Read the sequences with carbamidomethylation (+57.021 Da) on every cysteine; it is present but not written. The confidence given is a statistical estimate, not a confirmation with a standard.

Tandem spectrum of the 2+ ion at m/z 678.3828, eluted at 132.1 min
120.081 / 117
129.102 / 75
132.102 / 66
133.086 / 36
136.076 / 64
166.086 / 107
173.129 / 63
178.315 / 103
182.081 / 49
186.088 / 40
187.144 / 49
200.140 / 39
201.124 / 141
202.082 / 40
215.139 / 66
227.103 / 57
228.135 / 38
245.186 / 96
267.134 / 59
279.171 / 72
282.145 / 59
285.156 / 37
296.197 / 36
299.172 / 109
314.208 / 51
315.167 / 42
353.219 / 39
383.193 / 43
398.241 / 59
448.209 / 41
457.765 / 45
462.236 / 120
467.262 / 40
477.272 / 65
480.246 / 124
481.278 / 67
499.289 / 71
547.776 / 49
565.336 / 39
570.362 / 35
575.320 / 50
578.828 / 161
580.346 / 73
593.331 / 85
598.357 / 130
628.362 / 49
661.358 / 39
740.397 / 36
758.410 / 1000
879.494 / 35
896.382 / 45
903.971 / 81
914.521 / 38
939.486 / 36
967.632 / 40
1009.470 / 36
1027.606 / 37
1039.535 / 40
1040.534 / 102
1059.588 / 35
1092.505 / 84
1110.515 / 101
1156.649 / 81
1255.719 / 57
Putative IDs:
  SIIGQVPPSPTLF (secure)
Modifications: none
Monoisotopic mass: 1354.7497 Da
Precursor error: +1.0 ppm
Share of listed intensity explained: 59%
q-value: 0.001
Protein match: Desmocollin-2 (DSC2, Q02487)
Species: Homo sapiens
Interpreted peaks:
120.081 → immonium F
166.086 → y1
173.129 → a2
186.088 → internal GQ
187.144 → internal TL-CO
200.140 → internal QV-CO
201.124 → b2
215.139 → internal TL
228.135 → internal QV
279.171 → y2
282.145 → internal PPS
285.156 → internal GQV
296.197 → b3-H2O
299.172 → internal IGQ
314.208 → b3
353.219 → b4-H2O
383.193 → internal PSPT
398.241 → internal IGQV
477.272 → y4
480.246 → internal PPSPT
481.278 → b5-H2O
499.289 → b5
570.362 → a6
580.346 → b6-H2O
593.331 → internal PPSPTL
598.357 → b6
661.358 → y6
740.397 → y7-H2O
758.410 → y7
879.494 → b9
1059.588 → b11-H2O

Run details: Taxonomy: Homo sapiens. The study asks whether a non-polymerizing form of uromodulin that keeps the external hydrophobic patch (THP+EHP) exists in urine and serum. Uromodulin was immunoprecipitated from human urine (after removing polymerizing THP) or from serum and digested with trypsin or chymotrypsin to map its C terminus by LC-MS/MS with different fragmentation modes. Conditions of this sample: method: Orbitrap Fusion Lumos, chymotrypsin digest, EThcD. Proteolysis: chymotrypsin. Ions fragmented via HCD.